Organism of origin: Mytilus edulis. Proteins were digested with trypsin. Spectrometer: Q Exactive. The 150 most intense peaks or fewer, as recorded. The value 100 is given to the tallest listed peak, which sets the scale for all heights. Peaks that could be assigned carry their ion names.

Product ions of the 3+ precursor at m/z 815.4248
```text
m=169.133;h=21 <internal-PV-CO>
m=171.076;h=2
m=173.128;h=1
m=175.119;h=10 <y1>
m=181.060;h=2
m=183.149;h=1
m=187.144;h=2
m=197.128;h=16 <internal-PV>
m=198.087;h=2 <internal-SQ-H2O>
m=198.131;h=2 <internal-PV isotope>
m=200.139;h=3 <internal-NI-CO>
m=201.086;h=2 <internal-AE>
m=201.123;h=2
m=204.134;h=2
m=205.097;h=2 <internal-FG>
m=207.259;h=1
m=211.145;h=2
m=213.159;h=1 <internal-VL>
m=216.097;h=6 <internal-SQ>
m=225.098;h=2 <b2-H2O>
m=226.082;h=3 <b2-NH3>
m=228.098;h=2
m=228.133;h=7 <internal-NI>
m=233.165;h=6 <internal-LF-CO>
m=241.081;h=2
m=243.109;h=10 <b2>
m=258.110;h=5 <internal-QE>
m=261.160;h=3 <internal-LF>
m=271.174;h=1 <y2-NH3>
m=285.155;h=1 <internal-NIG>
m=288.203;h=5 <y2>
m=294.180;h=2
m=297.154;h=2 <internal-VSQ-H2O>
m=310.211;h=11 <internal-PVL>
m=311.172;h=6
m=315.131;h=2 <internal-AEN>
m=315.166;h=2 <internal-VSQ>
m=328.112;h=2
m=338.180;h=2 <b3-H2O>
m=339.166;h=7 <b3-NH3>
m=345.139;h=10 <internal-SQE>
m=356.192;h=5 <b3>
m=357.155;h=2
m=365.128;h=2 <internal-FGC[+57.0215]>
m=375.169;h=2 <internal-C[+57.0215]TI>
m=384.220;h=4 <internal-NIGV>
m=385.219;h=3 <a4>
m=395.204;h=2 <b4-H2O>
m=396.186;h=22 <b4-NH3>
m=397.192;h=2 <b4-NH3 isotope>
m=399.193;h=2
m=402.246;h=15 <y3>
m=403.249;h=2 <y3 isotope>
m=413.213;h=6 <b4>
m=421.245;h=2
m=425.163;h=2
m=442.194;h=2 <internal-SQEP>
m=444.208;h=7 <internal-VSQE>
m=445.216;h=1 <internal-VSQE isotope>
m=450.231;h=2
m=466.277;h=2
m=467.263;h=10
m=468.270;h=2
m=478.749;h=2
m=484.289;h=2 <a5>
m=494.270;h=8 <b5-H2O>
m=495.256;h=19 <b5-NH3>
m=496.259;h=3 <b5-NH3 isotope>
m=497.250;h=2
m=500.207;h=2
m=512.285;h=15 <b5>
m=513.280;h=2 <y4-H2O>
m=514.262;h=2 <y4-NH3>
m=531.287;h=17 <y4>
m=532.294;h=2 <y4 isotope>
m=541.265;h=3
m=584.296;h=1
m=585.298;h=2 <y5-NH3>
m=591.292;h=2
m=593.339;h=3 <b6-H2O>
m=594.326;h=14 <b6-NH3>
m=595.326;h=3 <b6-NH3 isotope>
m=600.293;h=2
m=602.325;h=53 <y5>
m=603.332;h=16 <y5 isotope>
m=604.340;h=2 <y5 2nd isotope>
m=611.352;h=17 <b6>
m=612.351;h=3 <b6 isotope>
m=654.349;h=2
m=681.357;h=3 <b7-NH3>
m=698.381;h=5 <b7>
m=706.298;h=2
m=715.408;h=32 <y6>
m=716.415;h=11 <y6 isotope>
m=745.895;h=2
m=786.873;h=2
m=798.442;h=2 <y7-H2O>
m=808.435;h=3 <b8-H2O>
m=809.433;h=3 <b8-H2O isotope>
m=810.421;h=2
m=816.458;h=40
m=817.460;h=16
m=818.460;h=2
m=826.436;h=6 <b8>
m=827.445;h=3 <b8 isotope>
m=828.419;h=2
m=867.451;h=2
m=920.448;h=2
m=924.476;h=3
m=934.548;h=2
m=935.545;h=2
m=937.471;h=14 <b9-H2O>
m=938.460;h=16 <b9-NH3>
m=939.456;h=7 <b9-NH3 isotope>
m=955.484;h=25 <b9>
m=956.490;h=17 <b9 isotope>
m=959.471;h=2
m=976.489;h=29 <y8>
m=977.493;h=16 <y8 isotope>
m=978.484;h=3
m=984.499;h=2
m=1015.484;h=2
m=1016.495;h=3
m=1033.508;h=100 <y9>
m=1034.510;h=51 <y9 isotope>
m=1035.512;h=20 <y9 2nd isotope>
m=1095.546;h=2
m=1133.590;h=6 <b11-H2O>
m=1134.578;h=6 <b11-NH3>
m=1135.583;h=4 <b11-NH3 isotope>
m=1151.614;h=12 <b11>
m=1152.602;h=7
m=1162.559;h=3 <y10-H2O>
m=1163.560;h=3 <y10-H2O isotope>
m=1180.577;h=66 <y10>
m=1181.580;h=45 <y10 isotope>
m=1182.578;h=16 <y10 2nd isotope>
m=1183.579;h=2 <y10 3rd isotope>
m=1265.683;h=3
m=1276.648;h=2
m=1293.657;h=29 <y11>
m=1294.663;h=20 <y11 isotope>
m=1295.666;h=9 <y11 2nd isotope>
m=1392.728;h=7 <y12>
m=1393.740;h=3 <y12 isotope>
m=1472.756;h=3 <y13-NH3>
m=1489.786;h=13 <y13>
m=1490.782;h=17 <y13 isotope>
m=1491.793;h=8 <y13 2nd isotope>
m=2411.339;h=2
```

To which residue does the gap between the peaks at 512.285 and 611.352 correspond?
The peaks are 99.067 apart, matching valine (V) with residue mass 99.068.

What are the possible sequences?
QNIGVVSQEPVLFGC[+57.0215]TIAENIR (prob. 99%)

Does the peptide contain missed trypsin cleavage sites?
Missed cleavages: none.